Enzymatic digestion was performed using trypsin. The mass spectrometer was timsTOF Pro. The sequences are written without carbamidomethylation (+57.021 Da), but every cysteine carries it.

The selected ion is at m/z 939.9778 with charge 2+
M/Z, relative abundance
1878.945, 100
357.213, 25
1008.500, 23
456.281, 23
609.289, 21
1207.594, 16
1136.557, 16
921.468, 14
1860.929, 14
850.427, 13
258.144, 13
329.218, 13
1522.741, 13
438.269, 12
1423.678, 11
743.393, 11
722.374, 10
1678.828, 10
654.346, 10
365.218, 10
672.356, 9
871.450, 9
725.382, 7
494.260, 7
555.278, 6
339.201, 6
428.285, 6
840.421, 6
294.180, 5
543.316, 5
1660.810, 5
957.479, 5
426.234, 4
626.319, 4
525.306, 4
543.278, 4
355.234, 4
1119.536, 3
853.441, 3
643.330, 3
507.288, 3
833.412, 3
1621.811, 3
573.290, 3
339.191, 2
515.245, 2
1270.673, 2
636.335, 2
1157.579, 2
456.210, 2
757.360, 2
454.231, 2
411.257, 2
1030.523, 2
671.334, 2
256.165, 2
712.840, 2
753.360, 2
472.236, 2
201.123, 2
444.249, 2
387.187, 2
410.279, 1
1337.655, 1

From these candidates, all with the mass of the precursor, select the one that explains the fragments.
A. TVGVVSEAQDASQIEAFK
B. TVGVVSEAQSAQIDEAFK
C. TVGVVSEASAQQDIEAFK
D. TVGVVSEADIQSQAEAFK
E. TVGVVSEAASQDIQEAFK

Option B: TVGVVSEAQSAQIDEAFK.

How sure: firm, 99%
Peak labels: {"b2": 201.12, "int VGV": 256.17, "b3": 258.14, "y2": 294.18, "a4": 329.22, "b4-H2O": 339.20, "int VGVV": 355.23, "b4": 357.21, "y3": 365.22, "int VSEA": 387.19, "a5": 428.29, "b5-H2O": 438.27, "b5": 456.28, "y4": 494.26, "b6-H2O": 525.31, "b6": 543.32, "y5": 609.29, "b7-H2O": 654.35, "b7": 672.36, "y6": 722.37, "b8-H2O": 725.38, "b8": 743.39, "y14-NH3^2+": 753.36, "y7-NH3": 833.41, "y7": 850.43, "b9-H2O": 853.44, "b9": 871.45, "y8": 921.47, "y9": 1008.50, "y10-NH3": 1119.54, "y10": 1136.56, "b12": 1157.58, "y11": 1207.59, "b13": 1270.67, "y13": 1423.68, "y14": 1522.74, "y15": 1621.81, "y16-H2O": 1660.81, "y16": 1678.83, "p": 1878.95}